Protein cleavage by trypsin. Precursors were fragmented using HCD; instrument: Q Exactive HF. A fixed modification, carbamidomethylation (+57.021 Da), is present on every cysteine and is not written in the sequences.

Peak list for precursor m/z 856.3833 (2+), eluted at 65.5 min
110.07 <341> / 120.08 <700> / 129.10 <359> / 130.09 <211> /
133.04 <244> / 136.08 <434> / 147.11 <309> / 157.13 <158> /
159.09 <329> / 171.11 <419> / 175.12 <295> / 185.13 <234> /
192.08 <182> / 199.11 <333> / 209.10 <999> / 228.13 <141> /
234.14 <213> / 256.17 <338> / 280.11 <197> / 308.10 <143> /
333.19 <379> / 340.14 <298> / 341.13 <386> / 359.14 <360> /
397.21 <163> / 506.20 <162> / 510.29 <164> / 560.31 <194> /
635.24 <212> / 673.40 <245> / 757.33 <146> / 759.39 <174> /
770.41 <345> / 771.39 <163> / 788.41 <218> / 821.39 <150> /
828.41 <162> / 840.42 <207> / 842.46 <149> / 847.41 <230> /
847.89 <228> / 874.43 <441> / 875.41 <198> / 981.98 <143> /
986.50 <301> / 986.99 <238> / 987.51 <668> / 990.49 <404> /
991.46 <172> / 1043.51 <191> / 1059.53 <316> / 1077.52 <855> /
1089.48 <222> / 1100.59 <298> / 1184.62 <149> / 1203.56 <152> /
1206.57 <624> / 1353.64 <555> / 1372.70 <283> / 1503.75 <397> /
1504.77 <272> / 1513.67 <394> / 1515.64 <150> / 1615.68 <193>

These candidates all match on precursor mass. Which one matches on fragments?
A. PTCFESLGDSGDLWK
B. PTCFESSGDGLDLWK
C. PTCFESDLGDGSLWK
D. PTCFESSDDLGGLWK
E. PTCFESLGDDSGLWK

D fits best.

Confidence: 0.99
Assignments: 120.08 is Imm-F, 129.10 is y1-H2O, 130.09 is y1-NH3, 133.04 is Imm-C(cam), 147.11 is y1, 159.09 is Imm-W, 171.11 is a2, 199.11 is b2, 228.13 is int(LGG), 280.11 is int(CF-CO), 308.10 is int(CF), 333.19 is y2, 341.13 is b3-H2O, 359.14 is b3, 506.20 is b4, 560.31 is y5, 635.24 is b5, 673.40 is y6, 757.33 is y13++, 770.41 is y7-H2O, 771.39 is y7-NH3, 990.49 is y9, 1059.53 is y10-H2O, 1077.52 is y10, 1206.57 is y11, 1353.64 is y12, 1513.67 is y13